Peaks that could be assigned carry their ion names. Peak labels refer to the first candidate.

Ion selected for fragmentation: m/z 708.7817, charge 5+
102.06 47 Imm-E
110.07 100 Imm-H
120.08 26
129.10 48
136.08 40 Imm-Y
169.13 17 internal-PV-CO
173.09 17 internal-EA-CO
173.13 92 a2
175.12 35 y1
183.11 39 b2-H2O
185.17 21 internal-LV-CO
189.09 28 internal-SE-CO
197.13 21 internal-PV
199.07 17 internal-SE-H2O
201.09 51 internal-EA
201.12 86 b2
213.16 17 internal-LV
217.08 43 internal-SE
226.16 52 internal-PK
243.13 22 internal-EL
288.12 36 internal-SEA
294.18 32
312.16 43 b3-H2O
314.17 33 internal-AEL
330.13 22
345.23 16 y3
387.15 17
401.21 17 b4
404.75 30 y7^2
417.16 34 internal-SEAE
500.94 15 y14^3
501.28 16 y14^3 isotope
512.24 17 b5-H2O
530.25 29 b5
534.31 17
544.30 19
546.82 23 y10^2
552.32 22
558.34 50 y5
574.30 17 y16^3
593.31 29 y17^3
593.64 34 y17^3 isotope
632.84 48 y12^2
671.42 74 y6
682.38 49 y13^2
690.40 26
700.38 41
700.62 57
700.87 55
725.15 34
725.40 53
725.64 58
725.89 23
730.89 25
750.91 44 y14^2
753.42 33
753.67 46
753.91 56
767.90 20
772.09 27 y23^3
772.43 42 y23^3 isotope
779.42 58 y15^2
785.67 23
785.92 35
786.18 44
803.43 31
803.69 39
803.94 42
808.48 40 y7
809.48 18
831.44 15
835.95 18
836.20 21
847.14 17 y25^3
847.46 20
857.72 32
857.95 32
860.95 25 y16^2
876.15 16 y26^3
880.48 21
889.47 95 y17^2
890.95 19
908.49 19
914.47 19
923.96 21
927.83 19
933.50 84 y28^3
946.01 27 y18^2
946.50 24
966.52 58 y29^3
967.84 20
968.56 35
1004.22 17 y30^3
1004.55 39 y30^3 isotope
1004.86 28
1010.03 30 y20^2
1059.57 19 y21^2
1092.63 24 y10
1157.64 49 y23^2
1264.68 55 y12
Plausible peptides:
1. LSEAELVGDSPKPVVGAIGYGHVGDGNLHLNVAVR | 99%
Modified residues: none
Formula: C156H251N45O49
Calculated monoisotopic mass: 3538.8532 Da
Protein match: D-2-hydroxyglutarate--pyruvate transhydrogenase DLD2 (DLD2, P46681)
Residues whose order the peaks leave open: L1-S2, E3-A4, G8-D9, P11-K12, P13-V14, G16-A17, G24-D25, G26-L28, N31-V32, A33-V34

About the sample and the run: The sample was obtained from Saccharomyces cerevisiae. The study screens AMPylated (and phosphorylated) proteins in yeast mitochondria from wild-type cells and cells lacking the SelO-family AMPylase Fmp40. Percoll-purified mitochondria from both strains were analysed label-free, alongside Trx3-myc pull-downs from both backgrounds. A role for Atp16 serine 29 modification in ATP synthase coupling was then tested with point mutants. Sample conditions: material: mitochondria; genotype: fmp40 deletion; method: Orbitrap Exploris 480, DDA positive mode. The proteins were cleaved with trypsin. Fragmented by HCD.